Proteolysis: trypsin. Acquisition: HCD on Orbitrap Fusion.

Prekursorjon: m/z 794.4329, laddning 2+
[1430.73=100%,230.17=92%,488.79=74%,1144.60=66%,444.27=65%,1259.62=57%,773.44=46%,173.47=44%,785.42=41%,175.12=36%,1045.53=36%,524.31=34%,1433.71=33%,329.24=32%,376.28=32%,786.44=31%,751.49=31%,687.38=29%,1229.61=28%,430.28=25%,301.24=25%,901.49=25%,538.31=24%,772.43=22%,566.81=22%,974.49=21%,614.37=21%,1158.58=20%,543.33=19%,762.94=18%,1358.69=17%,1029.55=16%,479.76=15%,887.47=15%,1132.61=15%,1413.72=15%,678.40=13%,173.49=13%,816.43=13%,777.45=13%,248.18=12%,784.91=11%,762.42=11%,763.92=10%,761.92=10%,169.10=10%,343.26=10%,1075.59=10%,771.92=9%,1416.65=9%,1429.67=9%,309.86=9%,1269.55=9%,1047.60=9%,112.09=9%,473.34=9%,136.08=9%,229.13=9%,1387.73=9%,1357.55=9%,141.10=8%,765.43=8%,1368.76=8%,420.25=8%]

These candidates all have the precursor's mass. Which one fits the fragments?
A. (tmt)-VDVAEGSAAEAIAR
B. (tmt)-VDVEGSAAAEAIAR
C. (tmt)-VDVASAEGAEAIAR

Best fit: C
Matches among the b and y ions: 15 for A, 15 for B and 19 for C.

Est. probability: 99%
Identified fragments:
m/z 112.09: immonium R-NH3
m/z 175.12: y_1
m/z 229.13: y_2-NH3
m/z 230.17: tag ion
m/z 301.24: a_1
m/z 329.24: b_1
m/z 430.28: y_4
m/z 444.27: b_2
m/z 543.33: b_3
m/z 614.37: b_4
m/z 687.38: y_7
m/z 772.43: b_6
m/z 785.42: prec-H2O++
m/z 816.43: y_8
m/z 887.47: y_9
m/z 901.49: b_7
m/z 974.49: y_10
m/z 1029.55: b_9
m/z 1045.53: y_11
m/z 1144.60: y_12
m/z 1158.58: b_10
m/z 1229.61: b_11
m/z 1259.62: y_13
m/z 1413.72: b_13